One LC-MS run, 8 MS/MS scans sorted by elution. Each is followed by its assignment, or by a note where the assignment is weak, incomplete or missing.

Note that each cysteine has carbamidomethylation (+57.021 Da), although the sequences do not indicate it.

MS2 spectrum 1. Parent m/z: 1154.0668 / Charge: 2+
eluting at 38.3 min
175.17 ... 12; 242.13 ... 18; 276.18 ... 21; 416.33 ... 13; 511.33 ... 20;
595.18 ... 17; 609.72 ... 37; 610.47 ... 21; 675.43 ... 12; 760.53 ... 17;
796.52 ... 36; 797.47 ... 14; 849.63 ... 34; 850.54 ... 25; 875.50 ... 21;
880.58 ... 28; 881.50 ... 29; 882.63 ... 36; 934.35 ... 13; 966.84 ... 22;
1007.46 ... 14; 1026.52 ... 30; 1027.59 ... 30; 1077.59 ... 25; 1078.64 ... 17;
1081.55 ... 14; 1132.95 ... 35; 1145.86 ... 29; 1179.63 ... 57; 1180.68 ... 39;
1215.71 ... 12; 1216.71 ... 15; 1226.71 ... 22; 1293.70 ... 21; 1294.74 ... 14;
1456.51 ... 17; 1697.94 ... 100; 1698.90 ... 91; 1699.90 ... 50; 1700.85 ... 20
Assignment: YLDKDNSSSAPANAVVSGDQIR
Confidence: 60%
Explained peaks:
175.17 ... 12 y1; 242.13 ... 18 ?; 276.18 ... 21 ?; 416.33 ... 13 y3; 511.33 ... 20 ?;
595.18 ... 17 ?; 609.72 ... 37 ?; 610.47 ... 21 ?; 675.43 ... 12 y6; 760.53 ... 17 ?;
796.52 ... 36 ?; 797.47 ... 14 ?; 849.63 ... 34 ?; 850.54 ... 25 ?; 875.50 ... 21 ?;
880.58 ... 28 ?; 881.50 ... 29 ?; 882.63 ... 36 ?; 934.35 ... 13 ?; 966.84 ... 22 ?;
1007.46 ... 14 ?; 1026.52 ... 30 ?; 1027.59 ... 30 ?; 1077.59 ... 25 ?; 1078.64 ... 17 ?;
1081.55 ... 14 b10; 1132.95 ... 35 ?; 1145.86 ... 29 p-17(2+); 1179.63 ... 57 ?; 1180.68 ... 39 ?;
1215.71 ... 12 ?; 1216.71 ... 15 ?; 1226.71 ... 22 y12; 1293.70 ... 21 ?; 1294.74 ... 14 ?;
1456.51 ... 17 ?; 1697.94 ... 100 ?; 1698.90 ... 91 ?; 1699.90 ... 50 ?; 1700.85 ... 20 ?

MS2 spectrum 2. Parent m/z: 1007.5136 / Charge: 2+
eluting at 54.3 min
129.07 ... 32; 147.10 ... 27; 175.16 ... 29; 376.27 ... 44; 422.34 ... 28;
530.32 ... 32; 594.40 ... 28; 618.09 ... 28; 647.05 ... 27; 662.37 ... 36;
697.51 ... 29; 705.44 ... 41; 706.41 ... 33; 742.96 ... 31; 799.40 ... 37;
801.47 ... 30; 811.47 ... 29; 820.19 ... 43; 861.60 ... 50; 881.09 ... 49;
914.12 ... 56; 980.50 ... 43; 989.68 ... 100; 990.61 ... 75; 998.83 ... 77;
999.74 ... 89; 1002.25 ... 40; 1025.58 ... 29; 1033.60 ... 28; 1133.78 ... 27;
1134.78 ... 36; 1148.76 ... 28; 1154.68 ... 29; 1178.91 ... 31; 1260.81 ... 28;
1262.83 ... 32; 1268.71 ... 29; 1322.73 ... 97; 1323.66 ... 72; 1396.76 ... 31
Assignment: IFDIEKDQTLNSSTFQK
Confidence: 99%
Monoisotopic mass: 2013.0055 Da
Explained peaks:
129.07 ... 32 y1-18; 147.10 ... 27 y1; 175.16 ... 29 ?; 376.27 ... 44 b3; 422.34 ... 28 y3;
530.32 ... 32 ?; 594.40 ... 28 ?; 618.09 ... 28 ?; 647.05 ... 27 ?; 662.37 ... 36 ?;
697.51 ... 29 y6; 705.44 ... 41 ?; 706.41 ... 33 ?; 742.96 ... 31 ?; 799.40 ... 37 ?;
801.47 ... 30 ?; 811.47 ... 29 y7; 820.19 ... 43 y14(2+); 861.60 ... 50 b7; 881.09 ... 49 ?;
914.12 ... 56 ?; 980.50 ... 43 ?; 989.68 ... 100 b8; 990.61 ... 75 b8 13C; 998.83 ... 77 p-18(2+);
999.74 ... 89 ?; 1002.25 ... 40 ?; 1025.58 ... 29 y9; 1033.60 ... 28 ?; 1133.78 ... 27 ?;
1134.78 ... 36 ?; 1148.76 ... 28 ?; 1154.68 ... 29 ?; 1178.91 ... 31 ?; 1260.81 ... 28 ?;
1262.83 ... 32 ?; 1268.71 ... 29 y11; 1322.73 ... 97 ?; 1323.66 ... 72 ?; 1396.76 ... 31 y12

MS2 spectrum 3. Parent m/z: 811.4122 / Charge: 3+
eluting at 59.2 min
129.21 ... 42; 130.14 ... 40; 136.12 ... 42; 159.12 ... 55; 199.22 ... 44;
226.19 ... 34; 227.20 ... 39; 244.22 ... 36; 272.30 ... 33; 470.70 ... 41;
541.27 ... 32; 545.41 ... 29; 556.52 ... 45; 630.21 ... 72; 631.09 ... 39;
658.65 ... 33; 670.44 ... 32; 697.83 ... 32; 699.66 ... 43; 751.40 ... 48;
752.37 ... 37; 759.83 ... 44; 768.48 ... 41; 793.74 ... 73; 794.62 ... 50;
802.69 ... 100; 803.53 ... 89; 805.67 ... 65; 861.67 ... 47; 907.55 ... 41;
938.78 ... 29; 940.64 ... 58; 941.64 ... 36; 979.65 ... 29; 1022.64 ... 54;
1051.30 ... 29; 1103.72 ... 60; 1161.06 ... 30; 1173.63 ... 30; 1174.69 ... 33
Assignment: ILEQDIRDQFYAHGEIESIR
Confidence: 90%
Monoisotopic mass: 2431.2132 Da
Explained peaks:
129.21 ... 42 ?; 130.14 ... 40 ?; 136.12 ... 42 Y immonium; 159.12 ... 55 ?; 199.22 ... 44 a2;
226.19 ... 34 ?; 227.20 ... 39 b2; 244.22 ... 36 ?; 272.30 ... 33 ?; 470.70 ... 41 ?;
541.27 ... 32 ?; 545.41 ... 29 ?; 556.52 ... 45 b9(2+); 630.21 ... 72 b10(2+); 631.09 ... 39 ?;
658.65 ... 33 ?; 670.44 ... 32 ?; 697.83 ... 32 ?; 699.66 ... 43 ?; 751.40 ... 48 ?;
752.37 ... 37 ?; 759.83 ... 44 ?; 768.48 ... 41 ?; 793.74 ... 73 ?; 794.62 ... 50 ?;
802.69 ... 100 ?; 803.53 ... 89 ?; 805.67 ... 65 p-18(3+); 861.67 ... 47 ?; 907.55 ... 41 ?;
938.78 ... 29 ?; 940.64 ... 58 y8; 941.64 ... 36 y8 13C; 979.65 ... 29 ?; 1022.64 ... 54 ?;
1051.30 ... 29 ?; 1103.72 ... 60 y18(2+); 1161.06 ... 30 ?; 1173.63 ... 30 ?; 1174.69 ... 33 y10

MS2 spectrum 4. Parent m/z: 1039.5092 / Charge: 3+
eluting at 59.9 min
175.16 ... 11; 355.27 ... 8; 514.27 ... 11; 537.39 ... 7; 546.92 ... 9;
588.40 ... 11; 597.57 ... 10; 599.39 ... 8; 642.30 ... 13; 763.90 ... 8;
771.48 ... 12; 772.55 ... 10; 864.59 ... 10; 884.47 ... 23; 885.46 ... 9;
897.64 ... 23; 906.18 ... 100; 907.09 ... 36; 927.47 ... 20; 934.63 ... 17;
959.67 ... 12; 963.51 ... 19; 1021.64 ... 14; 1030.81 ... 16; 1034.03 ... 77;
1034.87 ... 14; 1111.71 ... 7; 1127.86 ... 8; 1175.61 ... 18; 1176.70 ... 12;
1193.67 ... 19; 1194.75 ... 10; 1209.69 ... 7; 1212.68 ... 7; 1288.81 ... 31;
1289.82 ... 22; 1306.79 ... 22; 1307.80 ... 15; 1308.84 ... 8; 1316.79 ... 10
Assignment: EIATAHQLVETIPEQEDTNILEQSHDR
Confidence: 90%
Monoisotopic mass: 3115.5058 Da
Explained peaks:
175.16 ... 11 y1; 355.27 ... 8 ?; 514.27 ... 11 y4; 537.39 ... 7 ?; 546.92 ... 9 b10(2+);
588.40 ... 11 ?; 597.57 ... 10 b11(2+); 599.39 ... 8 ?; 642.30 ... 13 y5; 763.90 ... 8 ?;
771.48 ... 12 y6; 772.55 ... 10 ?; 864.59 ... 10 b8; 884.47 ... 23 y7; 885.46 ... 9 y7 13C;
897.64 ... 23 ?; 906.18 ... 100 y15(2+); 907.09 ... 36 ?; 927.47 ... 20 ?; 934.63 ... 17 ?;
959.67 ... 12 ?; 963.51 ... 19 b9; 1021.64 ... 14 ?; 1030.81 ... 16 ?; 1034.03 ... 77 ?;
1034.87 ... 14 ?; 1111.71 ... 7 y9; 1127.86 ... 8 ?; 1175.61 ... 18 b11-18; 1176.70 ... 12 b11-18 13C;
1193.67 ... 19 b11; 1194.75 ... 10 b11 13C; 1209.69 ... 7 ?; 1212.68 ... 7 y10; 1288.81 ... 31 b12-18;
1289.82 ... 22 b12-18 13C; 1306.79 ... 22 b12; 1307.80 ... 15 b12 13C; 1308.84 ... 8 ?; 1316.79 ... 10 ?

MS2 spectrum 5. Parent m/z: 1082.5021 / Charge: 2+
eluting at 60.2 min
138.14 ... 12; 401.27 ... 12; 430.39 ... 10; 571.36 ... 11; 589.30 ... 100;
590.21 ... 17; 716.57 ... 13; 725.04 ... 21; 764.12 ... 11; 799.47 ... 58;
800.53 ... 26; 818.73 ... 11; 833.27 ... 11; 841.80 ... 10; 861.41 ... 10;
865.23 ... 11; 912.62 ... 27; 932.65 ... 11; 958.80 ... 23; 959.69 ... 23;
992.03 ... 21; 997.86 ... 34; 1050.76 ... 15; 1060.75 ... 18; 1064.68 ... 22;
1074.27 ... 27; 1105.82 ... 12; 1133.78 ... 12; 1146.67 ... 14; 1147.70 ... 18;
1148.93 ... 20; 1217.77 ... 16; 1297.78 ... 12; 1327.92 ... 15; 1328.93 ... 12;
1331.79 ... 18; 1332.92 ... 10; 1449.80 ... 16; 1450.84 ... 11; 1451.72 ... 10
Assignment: ATLDSEDTNASM[Oxidation]LPLPTEDK
Confidence: 90%
Monoisotopic mass: 2162.9889 Da
Explained peaks:
138.14 ... 12 ?; 401.27 ... 12 b4; 430.39 ... 10 ?; 571.36 ... 11 y5-18; 589.30 ... 100 y5;
590.21 ... 17 y5 13C; 716.57 ... 13 ?; 725.04 ... 21 ?; 764.12 ... 11 ?; 799.47 ... 58 y7;
800.53 ... 26 y7 13C; 818.73 ... 11 ?; 833.27 ... 11 ?; 841.80 ... 10 ?; 861.41 ... 10 ?;
865.23 ... 11 ?; 912.62 ... 27 y8; 932.65 ... 11 ?; 958.80 ... 23 ?; 959.69 ... 23 ?;
992.03 ... 21 ?; 997.86 ... 34 ?; 1050.76 ... 15 ?; 1060.75 ... 18 ?; 1064.68 ... 22 ?;
1074.27 ... 27 ?; 1105.82 ... 12 ?; 1133.78 ... 12 ?; 1146.67 ... 14 y10; 1147.70 ... 18 ?;
1148.93 ... 20 ?; 1217.77 ... 16 y11; 1297.78 ... 12 ?; 1327.92 ... 15 ?; 1328.93 ... 12 ?;
1331.79 ... 18 y12; 1332.92 ... 10 y12 13C; 1449.80 ... 16 ?; 1450.84 ... 11 ?; 1451.72 ... 10 ?

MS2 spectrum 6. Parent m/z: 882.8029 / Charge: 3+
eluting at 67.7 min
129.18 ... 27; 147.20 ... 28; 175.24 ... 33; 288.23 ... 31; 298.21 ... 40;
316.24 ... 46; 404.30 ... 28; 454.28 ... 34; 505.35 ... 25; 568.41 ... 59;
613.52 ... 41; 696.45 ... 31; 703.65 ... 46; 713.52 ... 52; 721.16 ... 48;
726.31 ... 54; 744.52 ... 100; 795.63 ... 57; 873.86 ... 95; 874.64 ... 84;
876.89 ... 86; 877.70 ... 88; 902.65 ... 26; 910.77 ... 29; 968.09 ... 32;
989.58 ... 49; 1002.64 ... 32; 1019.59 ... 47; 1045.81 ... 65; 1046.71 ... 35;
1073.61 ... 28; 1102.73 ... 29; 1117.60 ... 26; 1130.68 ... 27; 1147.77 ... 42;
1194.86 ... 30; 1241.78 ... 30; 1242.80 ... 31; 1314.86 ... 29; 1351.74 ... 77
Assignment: LRDVEILCQNPDTEHLPLVGSIK
Confidence: 90%
Monoisotopic mass: 2645.3847 Da
Explained peaks:
129.18 ... 27 y1-18; 147.20 ... 28 y1; 175.24 ... 33 ?; 288.23 ... 31 ?; 298.21 ... 40 ?;
316.24 ... 46 ?; 404.30 ... 28 y4; 454.28 ... 34 ?; 505.35 ... 25 ?; 568.41 ... 59 ?;
613.52 ... 41 b5; 696.45 ... 31 ?; 703.65 ... 46 y13(2+); 713.52 ... 52 y7; 721.16 ... 48 ?;
726.31 ... 54 b6; 744.52 ... 100 ?; 795.63 ... 57 ?; 873.86 ... 95 ?; 874.64 ... 84 ?;
876.89 ... 86 p-18(3+); 877.70 ... 88 ?; 902.65 ... 26 ?; 910.77 ... 29 b15(2+); 968.09 ... 32 ?;
989.58 ... 49 ?; 1002.64 ... 32 ?; 1019.59 ... 47 ?; 1045.81 ... 65 ?; 1046.71 ... 35 ?;
1073.61 ... 28 ?; 1102.73 ... 29 ?; 1117.60 ... 26 ?; 1130.68 ... 27 ?; 1147.77 ... 42 ?;
1194.86 ... 30 ?; 1241.78 ... 30 b10 or b22-18(2+); 1242.80 ... 31 ?; 1314.86 ... 29 ?; 1351.74 ... 77 ?

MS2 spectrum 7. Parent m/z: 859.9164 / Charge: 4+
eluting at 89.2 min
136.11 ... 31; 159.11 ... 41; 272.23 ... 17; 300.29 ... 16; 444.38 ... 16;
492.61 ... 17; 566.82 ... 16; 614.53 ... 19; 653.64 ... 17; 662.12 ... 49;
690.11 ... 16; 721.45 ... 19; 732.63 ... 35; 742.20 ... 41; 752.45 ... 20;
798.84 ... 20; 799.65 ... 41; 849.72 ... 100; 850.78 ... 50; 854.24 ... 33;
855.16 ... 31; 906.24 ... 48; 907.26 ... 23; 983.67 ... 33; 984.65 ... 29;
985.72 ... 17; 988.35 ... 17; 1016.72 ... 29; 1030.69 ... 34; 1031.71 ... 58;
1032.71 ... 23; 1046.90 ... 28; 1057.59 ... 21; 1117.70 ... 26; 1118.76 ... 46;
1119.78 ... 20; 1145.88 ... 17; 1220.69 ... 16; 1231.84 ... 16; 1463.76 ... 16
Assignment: LWEIERDDYWGYITNCGTEGNLHGILVGR
Confidence: 90%
Monoisotopic mass: 3435.6306 Da
Organism: Arabidopsis thaliana
Explained peaks:
136.11 ... 31 Y immonium; 159.11 ... 41 W immonium; 272.23 ... 17 a2; 300.29 ... 16 b2; 444.38 ... 16 y4;
492.61 ... 17 ?; 566.82 ... 16 y16(3+); 614.53 ... 19 y6; 653.64 ... 17 ?; 662.12 ... 49 y13(2+);
690.11 ... 16 ?; 721.45 ... 19 ?; 732.63 ... 35 b11(2+); 742.20 ... 41 y14(2+); 752.45 ... 20 ?;
798.84 ... 20 y15(2+); 799.65 ... 41 ?; 849.72 ... 100 y16(2+); 850.78 ... 50 ?; 854.24 ... 33 ?;
855.16 ... 31 ?; 906.24 ... 48 y17(2+); 907.26 ... 23 ?; 983.67 ... 33 ?; 984.65 ... 29 ?;
985.72 ... 17 ?; 988.35 ... 17 ?; 1016.72 ... 29 ?; 1030.69 ... 34 ?; 1031.71 ... 58 ?;
1032.71 ... 23 ?; 1046.90 ... 28 y27(3+); 1057.59 ... 21 b8; 1117.70 ... 26 ?; 1118.76 ... 46 ?;
1119.78 ... 20 ?; 1145.88 ... 17 ?; 1220.69 ... 16 b9; 1231.84 ... 16 ?; 1463.76 ... 16 b11

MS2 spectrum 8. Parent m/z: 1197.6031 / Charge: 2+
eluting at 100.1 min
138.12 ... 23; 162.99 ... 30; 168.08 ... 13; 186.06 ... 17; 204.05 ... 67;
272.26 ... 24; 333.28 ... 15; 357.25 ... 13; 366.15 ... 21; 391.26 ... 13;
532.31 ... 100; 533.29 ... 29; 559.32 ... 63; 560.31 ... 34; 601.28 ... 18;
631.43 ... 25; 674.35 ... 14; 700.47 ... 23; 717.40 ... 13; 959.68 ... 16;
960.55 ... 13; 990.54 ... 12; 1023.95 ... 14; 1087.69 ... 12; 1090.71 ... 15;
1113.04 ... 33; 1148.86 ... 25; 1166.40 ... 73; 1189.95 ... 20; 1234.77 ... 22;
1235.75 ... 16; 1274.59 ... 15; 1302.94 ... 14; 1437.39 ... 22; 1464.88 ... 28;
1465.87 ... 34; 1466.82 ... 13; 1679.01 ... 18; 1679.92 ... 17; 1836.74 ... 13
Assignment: VPFLDKEFLNVAM[Oxidation]SIDPEWK
Confidence: 45%
Other contenders: VPFLDKEFINVAM[Oxidation]SIDPEWK (45%)
Explained peaks for the first candidate:
138.12 ... 23 ?; 162.99 ... 30 ?; 168.08 ... 13 ?; 186.06 ... 17 ?; 204.05 ... 67 ?;
272.26 ... 24 ?; 333.28 ... 15 y2; 357.25 ... 13 ?; 366.15 ... 21 ?; 391.26 ... 13 ?;
532.31 ... 100 ?; 533.29 ... 29 ?; 559.32 ... 63 y4; 560.31 ... 34 ?; 601.28 ... 18 ?;
631.43 ... 25 ?; 674.35 ... 14 y5; 700.47 ... 23 b6; 717.40 ... 13 ?; 959.68 ... 16 b8-17;
960.55 ... 13 ?; 990.54 ... 12 ?; 1023.95 ... 14 ?; 1087.69 ... 12 ?; 1090.71 ... 15 y18-18(2+);
1113.04 ... 33 ?; 1148.86 ... 25 ?; 1166.40 ... 73 ?; 1189.95 ... 20 ?; 1234.77 ... 22 ?;
1235.75 ... 16 ?; 1274.59 ... 15 ?; 1302.94 ... 14 b11; 1437.39 ... 22 ?; 1464.88 ... 28 ?;
1465.87 ... 34 ?; 1466.82 ... 13 ?; 1679.01 ... 18 ?; 1679.92 ... 17 ?; 1836.74 ... 13 ?

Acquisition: The specimen is from Arabidopsis thaliana. Conditions of this sample: material: seedlings; time: 10 days old. The proteins underwent trypsin digestion. The data come from Orbitrap Fusion. Fragment tolerance: 0.5 m/z.